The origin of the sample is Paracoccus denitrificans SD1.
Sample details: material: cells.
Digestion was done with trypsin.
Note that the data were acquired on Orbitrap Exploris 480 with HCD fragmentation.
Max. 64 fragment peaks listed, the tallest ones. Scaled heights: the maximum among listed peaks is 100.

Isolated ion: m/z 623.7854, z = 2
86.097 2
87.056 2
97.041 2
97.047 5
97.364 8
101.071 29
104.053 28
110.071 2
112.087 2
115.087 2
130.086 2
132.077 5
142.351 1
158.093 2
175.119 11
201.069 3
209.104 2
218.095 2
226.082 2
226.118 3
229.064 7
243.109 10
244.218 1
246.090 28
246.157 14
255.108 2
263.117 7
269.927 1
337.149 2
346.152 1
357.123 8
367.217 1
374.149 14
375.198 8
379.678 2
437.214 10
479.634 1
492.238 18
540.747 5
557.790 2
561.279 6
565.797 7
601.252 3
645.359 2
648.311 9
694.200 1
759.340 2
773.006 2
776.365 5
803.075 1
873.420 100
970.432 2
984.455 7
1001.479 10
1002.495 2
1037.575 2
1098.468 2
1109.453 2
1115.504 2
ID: MNQPQSWEAR
Estimated confidence: near certain, 99%
Modified residues: none; Molecular formula: C52H79N17O17S; Matched intensity: 80%; Backbone bonds with an ion: 8 of 9; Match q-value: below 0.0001; Stretches of unproven order: M1-N2
Matched peaks: 87.056 -> imm N, 101.071 -> imm Q, 104.053 -> imm M, 112.087 -> imm R-NH3, 158.093 -> y1-NH3, 175.119 -> y1, 218.095 -> a2, 226.118 -> int QP, 229.064 -> b2-NH3, 243.109 -> int NQ, 246.090 -> b2, 246.157 -> y2, 346.152 -> a3, 357.123 -> b3-NH3, 374.149 -> b3, 375.198 -> y3, 379.678 -> y6-H2O++, 437.214 -> y7++, 492.238 -> y8-H2O++, 561.279 -> y4, 648.311 -> y5, 759.340 -> y6-NH3, 776.365 -> y6, 873.420 -> y7, 984.455 -> y8-NH3, 1001.479 -> y8